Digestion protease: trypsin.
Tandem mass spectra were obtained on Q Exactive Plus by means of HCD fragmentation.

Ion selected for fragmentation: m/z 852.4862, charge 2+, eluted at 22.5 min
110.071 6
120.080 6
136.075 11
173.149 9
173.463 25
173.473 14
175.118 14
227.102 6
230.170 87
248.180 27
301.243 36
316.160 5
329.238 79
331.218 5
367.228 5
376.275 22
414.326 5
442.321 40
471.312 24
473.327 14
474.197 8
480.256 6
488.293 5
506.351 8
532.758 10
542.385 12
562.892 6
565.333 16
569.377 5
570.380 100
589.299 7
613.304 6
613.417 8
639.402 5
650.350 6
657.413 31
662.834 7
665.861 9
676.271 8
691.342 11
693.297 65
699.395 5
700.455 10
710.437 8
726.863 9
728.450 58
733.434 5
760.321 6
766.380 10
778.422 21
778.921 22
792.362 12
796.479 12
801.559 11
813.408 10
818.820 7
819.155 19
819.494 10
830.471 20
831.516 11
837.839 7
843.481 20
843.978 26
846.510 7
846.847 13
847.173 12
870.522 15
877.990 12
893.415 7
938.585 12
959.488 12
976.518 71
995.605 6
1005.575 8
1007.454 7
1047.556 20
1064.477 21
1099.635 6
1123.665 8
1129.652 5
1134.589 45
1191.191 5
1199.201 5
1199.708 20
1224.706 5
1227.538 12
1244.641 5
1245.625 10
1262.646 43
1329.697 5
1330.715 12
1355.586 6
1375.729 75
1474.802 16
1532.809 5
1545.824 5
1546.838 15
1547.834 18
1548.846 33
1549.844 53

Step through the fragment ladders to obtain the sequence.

The precursor appears at m/z 852.4862 with charge 2+; its neutral mass is 1702.958 Da.

Starting from water plus a proton (19.018), the y series reads from the C-terminus:
y1 175.118: +156.100 = R
y? 480.256: +305.138 = a stretch of undetermined residues
y? 766.380: +286.124 = a stretch of undetermined residues
y? 976.518: +210.138 = perhaps L/I + P (order unknown)
y? 1047.556: +71.038 = A
y? 1134.589: +87.033 = S
y? 1262.646: +128.057 = Q
y? 1375.729: +113.083 = L/I
Subtract the last y ion from the whole peptide (MH+): 328.24 = V with the terminal +229.16

b ions in order from the N-terminus, measured from a proton (1.007):
b1 329.238: +328.231 = V with the terminal +229.16
b2 442.321: +113.083 = L/I
b3 570.380: +128.059 = Q
b4 657.413: +87.033 = S
b5 728.450: +71.037 = A
b7 938.585: +210.135 = perhaps L/I + P (order unknown)
b8 995.605: +57.020 = G
b9 1123.665: +128.060 = Q
b10 1224.706: +101.041 = T

Partial sequence: (+229.16)-VLQSA{210.135}GQT{305.138}R. Each L may be isoleucine.

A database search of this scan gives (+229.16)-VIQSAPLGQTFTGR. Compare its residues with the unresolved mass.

210.135 Da is PL, whose residues add up to 210.137.
305.138 Da is FTG, whose residues add up to 305.138.
Whole peptide: calculated 1702.957 Da, measured 1702.958.

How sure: 99%
Assigned peaks: 175.118 (y1) | 480.256 (y4) | 766.380 (y7) | 976.518 (y9) | 1047.556 (y10) | 1134.589 (y11) | 1262.646 (y12) | 1375.729 (y13) | 329.238 (b1) | 442.321 (b2) | 570.380 (b3) | 657.413 (b4) | 728.450 (b5) | 938.585 (b7) | 995.605 (b8) | 1123.665 (b9) | 1224.706 (b10) | 316.160 (y3-NH3) | 959.488 (y9-NH3) | 1244.641 (y12-H2O) | 1245.625 (y12-NH3) | 639.402 (b4-H2O) | 710.437 (b5-H2O) | 301.243 (a1) | 414.326 (a2) | 542.385 (a3) | 700.455 (a5) | 843.481 (p-H2O²⁺) | 843.978 (p-NH3²⁺) | 120.080 (imm(F)) | 230.170 (whole tag)